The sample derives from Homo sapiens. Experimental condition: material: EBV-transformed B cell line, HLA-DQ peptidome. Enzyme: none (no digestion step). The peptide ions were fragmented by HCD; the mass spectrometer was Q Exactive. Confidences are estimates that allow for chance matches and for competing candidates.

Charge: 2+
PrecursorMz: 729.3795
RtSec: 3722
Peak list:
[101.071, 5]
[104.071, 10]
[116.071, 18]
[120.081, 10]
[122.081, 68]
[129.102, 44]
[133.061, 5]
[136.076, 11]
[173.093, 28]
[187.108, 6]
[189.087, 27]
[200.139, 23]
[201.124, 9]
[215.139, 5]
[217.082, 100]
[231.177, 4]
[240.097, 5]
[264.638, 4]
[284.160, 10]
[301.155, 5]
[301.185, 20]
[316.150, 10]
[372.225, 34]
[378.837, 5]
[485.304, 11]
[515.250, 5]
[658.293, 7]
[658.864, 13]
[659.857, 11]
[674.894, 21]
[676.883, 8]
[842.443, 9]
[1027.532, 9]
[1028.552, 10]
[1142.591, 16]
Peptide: SEVGGSVEDLIAKGP
ID confidence: 0.99
Alternative assignments: none
PTMs: none; Elemental formula: C62H104N16O24; Theoretical neutral mass: 1456.7409 Da; Precursor mass error: +2.4 ppm; Bonds covered: 8 of 14; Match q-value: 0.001; From protein: Cathepsin D (CTSD, P07339); Order taken from the database: S1-E2, S6-L10
Ion assignments: 217.082 b2, 372.225 y4, 173.093 y2, 189.087 a2, 200.139 AK internal, 301.185 y3, 116.071 y1, 1142.591 y12, 485.304 y5, 316.150 b3, 284.160 y3-NH3, 1028.552 y10, 187.108 SV internal